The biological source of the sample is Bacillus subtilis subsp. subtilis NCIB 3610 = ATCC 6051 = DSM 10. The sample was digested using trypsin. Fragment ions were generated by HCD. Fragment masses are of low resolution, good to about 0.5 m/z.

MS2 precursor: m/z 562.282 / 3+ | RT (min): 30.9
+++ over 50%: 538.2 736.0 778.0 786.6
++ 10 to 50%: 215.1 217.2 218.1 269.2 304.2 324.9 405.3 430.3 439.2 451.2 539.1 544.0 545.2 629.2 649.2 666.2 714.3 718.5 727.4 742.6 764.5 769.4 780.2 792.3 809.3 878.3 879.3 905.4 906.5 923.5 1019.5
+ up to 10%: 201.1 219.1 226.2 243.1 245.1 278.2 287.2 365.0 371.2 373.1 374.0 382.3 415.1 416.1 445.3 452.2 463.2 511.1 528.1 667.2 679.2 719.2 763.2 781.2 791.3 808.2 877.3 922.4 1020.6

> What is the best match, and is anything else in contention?
1) ITLREEYNQSFER | confident, 99%

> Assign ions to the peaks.
b2 (215.1), y3 2+ (226.2), y2-NH3 (287.2), y2 (304.2), y3 (451.2), y3 iso1 (452.2), y7-H2O 2+ (463.2), y4 (538.2), y4 iso1 (539.1), y5-NH3 (649.2), y5 (666.2), y5 iso1 (667.2), y10 2+ (679.2), y11 2+ (736.0), y6 (780.2), y6 iso1 (781.2), y12 2+ (786.6), b7 (905.4), b8 (1019.5), b8 iso1 (1020.6)

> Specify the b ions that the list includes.
b2, b7 and b8.

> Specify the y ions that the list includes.
y2, y3, y4, y5, y6, y10, y11 and y12.

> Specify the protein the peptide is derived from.
Putative peptide biosynthesis protein YydG (yydG, Q45595), residues 232 to 244.